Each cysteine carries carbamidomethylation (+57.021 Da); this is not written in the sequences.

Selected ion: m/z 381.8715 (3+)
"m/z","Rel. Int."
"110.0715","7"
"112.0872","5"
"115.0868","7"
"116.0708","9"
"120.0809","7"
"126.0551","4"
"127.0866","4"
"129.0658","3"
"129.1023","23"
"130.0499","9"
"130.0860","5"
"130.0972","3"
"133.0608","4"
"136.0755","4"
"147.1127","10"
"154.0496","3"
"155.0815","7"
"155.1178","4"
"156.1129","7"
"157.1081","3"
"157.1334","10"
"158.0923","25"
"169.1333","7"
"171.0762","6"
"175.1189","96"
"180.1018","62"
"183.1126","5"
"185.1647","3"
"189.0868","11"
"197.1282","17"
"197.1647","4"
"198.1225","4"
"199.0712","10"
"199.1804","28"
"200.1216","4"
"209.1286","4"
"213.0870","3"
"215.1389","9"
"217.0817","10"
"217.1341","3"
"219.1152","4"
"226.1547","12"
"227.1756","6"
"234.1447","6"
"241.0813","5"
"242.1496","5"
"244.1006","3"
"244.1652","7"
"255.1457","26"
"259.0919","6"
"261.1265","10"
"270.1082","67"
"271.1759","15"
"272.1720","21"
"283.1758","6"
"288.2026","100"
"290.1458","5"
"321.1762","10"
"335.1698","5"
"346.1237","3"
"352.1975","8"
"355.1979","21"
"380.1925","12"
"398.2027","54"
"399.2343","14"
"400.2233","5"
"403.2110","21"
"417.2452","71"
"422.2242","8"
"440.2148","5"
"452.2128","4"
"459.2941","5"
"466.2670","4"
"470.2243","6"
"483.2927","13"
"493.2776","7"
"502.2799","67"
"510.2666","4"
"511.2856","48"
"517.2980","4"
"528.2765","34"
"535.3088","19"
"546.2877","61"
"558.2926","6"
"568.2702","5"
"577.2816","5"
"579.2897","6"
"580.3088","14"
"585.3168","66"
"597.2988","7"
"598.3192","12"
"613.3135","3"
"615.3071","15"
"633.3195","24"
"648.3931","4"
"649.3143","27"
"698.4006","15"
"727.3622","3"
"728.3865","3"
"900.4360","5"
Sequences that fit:
- KPGDLSEELR [99%]
Modifications: none
Chemical formula: C48H82N14O18
Theoretical neutral mass: 1142.5932 Da
Precursor error: -0.4 ppm
Cleavages seen: 8 of 9
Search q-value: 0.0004
Observed mass: 1142.593 Da
Order not fixed by the main ion series: K1-P2
Explained peaks: imm. R-17 (112.0872); internal PG-28 (127.0866); internal PG (155.0815); y1-18 (157.1081); y1-17 (158.0923); y1 (175.1189); internal SE-28 (189.0868); internal SE-18 (199.0712); y3-18^2 (200.1216); y3^2 (209.1286); internal SE (217.0817); b2 (226.1547); internal EE-18 (241.0813); internal EE (259.0919); internal PGD (270.1082); y2-17 (271.1759); b3 (283.1758); y2 (288.2026); internal SEE (346.1237); b4-18 (380.1925); b4 (398.2027); y3-18 (399.2343); y3 (417.2452); internal PGDLS (470.2243); a5 (483.2927); b5-18 (493.2776); b5 (511.2856); y4-18 (528.2765); y4 (546.2877); b6-18 (580.3088); b6 (598.3192); y5-18 (615.3071); y5 (633.3195); b7 (727.3622); y6-18 (728.3865); y8-18 (900.4360)

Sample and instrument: Species in the dataset: Spodoptera frugiperda and Trichoplusia ni. Proteins were proteolysed with trypsin. Where isotope peaks gave a fragment's charge, it was converted to its singly charged m/z.